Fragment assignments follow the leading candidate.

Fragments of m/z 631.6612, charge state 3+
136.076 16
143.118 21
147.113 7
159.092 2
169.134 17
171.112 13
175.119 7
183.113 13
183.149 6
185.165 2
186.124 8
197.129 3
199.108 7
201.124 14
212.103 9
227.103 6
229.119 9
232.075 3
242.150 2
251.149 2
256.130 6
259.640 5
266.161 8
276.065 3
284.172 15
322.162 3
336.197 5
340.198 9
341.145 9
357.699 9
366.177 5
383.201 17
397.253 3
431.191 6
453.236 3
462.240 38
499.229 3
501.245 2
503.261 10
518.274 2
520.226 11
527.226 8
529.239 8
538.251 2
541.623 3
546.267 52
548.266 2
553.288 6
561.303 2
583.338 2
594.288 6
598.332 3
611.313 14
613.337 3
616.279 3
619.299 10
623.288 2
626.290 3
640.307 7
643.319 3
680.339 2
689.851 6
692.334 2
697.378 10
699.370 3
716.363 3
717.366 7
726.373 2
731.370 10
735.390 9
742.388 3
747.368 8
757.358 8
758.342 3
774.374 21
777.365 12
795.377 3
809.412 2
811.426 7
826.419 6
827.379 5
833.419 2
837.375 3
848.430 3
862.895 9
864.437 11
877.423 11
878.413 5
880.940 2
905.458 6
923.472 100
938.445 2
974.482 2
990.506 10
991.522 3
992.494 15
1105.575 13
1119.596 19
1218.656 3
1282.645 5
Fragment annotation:
- y1 +K, 147.11
- y2 +H, 284.17
- y3 +L, 397.25
- y4 +W, 583.34
- y5 +N, 697.38
- y6 +E, 826.42
- y7 +P, 923.47
- y7++, 462.24
- y9 +PV, 1119.60
- y10 +Y, 1282.65
- y13++ +PNK, 811.43
- b5, 611.31
- b6 +Y, 774.37
- y2-H2O, 266.16
- y7-H2O, 905.46
- y7-H2O++, 453.24
- y8-NH3++, 503.26
- b5-NH3, 594.29
- b6-NH3, 757.36
- internal PNK, 340.20
- internal PEN, 341.15
- internal PENW, 527.23
- internal PENWL, 640.31
- internal PENWLH, 777.37
- imm. Y, 136.08
- imm. W, 159.09
Peptide: [Carbamyl]-LDPNKYPVPENWLHK
Match confidence: very strong
Mods: carbamylation on the N-terminus; Chemical formula: C88H129N23O24; Mass error: +1.9 ppm; Intensity explained: 42%; Cleavages seen: 10 of 14; Species: Homo sapiens; Neutral mass: 1891.962 Da; Order not fixed by the main ion series: L1-D2, P3-K5, P7-V8

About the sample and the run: The sample was taken from Homo sapiens. Sample conditions: strain: LoVo. Cleaved with trypsin. Fragmentation technique: HCD.